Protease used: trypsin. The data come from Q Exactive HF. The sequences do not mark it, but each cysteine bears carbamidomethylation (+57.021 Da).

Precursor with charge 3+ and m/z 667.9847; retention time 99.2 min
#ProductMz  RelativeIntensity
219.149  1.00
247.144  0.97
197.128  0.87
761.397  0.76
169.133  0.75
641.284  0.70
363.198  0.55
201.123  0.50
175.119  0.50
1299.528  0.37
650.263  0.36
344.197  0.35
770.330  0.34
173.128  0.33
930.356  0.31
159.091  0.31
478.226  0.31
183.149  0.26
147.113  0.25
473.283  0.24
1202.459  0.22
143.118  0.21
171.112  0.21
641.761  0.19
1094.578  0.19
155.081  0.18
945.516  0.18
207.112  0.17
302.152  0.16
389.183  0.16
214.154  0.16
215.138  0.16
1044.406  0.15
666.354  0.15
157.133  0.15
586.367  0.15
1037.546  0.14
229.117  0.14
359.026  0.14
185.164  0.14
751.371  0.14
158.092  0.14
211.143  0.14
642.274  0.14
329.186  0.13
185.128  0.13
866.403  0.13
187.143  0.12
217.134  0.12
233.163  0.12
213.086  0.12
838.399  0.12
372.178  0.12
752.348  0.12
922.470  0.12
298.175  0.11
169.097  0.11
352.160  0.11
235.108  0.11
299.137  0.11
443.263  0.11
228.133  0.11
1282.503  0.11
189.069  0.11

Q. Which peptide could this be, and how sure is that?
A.
  VFIPVFPGTNCEYDSTR, probability 99%

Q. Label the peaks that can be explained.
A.
y_1-NH3: 158.092
y_1: 175.119
a_2: 219.149
b_2: 247.144
int. FPG: 302.152
int. PVF: 344.197
y_3: 363.198
y_4: 478.226
y_5: 641.284
y_11-NH3(2+): 641.761
y_11(2+): 650.263
y_6: 770.330
y_7: 930.356
y_8: 1044.406
y_10: 1202.459
y_11-NH3: 1282.503
y_11: 1299.528